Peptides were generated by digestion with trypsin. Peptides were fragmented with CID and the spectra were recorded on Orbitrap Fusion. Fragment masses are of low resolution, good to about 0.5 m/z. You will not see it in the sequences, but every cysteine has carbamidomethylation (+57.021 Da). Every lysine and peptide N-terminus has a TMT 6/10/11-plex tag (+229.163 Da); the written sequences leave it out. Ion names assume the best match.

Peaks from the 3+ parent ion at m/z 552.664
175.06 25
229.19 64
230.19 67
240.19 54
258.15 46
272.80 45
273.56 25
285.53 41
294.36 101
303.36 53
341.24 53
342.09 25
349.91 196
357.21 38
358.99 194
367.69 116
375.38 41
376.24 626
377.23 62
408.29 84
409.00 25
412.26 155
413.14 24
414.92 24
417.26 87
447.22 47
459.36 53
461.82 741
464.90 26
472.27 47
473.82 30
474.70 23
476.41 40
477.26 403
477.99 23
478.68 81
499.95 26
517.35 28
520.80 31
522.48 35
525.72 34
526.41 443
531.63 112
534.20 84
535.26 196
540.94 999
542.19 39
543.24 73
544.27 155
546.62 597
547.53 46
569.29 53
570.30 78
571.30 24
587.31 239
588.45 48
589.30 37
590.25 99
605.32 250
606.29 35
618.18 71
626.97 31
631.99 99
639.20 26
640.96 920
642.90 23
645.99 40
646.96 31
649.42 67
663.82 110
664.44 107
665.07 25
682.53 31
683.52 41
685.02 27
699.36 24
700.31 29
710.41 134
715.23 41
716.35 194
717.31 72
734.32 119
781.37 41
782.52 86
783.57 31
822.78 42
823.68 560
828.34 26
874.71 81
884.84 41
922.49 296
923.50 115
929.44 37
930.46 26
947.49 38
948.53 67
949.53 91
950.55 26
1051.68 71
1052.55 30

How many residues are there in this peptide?
A total of 10 residues.

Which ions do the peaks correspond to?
{"y1": 376.24, "y2": 477.26, "y3": 605.32, "y4": 734.32, "y4^2+": 367.69, "y5^2+": 417.26, "y6^2+": 473.82, "y9^2+": 664.44, "b4": 710.41, "b5^2+": 412.26, "b6": 922.49, "b6^2+": 461.82, "b7^2+": 526.41, "b8^2+": 590.25, "b9^2+": 640.96, "y3-18": 587.31, "y4-18": 716.35, "y5-18^2+": 408.29, "b9-18^2+": 631.99, "precursor-18^3+": 546.62, "y1 M+1": 377.23, "y3-18 M+1": 588.45, "y3 M+1": 606.29, "b6 M+1": 923.50}

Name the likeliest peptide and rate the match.
1. VYFALVEQTK [0.99]

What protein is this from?
Uncharacterized protein (PAPYR_9237, A0ABQ8U8W0), residues 95 to 104.

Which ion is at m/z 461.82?
Peak at m/z 461.82, assigned b6^2+: the first 6 residues (VYFALV), charge 2+.

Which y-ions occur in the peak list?
y1, y2, y3, y4, y5, y6 and y9.